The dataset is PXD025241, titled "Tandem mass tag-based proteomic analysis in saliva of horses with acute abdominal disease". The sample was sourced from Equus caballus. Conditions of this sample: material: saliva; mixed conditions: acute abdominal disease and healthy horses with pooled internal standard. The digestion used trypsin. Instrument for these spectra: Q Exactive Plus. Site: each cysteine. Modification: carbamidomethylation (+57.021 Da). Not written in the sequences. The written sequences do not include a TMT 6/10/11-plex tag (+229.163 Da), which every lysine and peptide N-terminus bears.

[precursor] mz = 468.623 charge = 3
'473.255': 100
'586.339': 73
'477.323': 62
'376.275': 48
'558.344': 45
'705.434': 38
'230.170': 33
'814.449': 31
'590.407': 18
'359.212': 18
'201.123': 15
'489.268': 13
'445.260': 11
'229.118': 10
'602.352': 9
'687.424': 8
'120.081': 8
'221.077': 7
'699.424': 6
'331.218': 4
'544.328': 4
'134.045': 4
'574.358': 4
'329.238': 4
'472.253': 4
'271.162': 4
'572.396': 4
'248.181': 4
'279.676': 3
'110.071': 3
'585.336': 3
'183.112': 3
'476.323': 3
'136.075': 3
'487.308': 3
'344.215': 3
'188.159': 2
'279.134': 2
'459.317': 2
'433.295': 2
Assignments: y1 +K = 376.28, y2 +T = 477.32, y3 +L = 590.41, y4 +D = 705.43, b1 +E = 359.21, b2 +N = 473.26, b3 +I = 586.34, b4 +I = 699.42, b5 +D = 814.45, y2-H2O = 459.32, y3-H2O = 572.40, y4-H2O = 687.42, y4-H2O²⁺ = 344.22, a1 = 331.22, a2 = 445.26, a3 = 558.34, internal ID-CO = 201.12, internal ID = 229.12, whole tag = 230.17
Interpretation: ENIIDLTK - 0.99
Modifications: only the fixed ones
Formula: C57[13C]8H112N12[15N]2O19
Cleavages seen: 7 of 7
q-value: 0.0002
Measured neutral mass: 1402.847 Da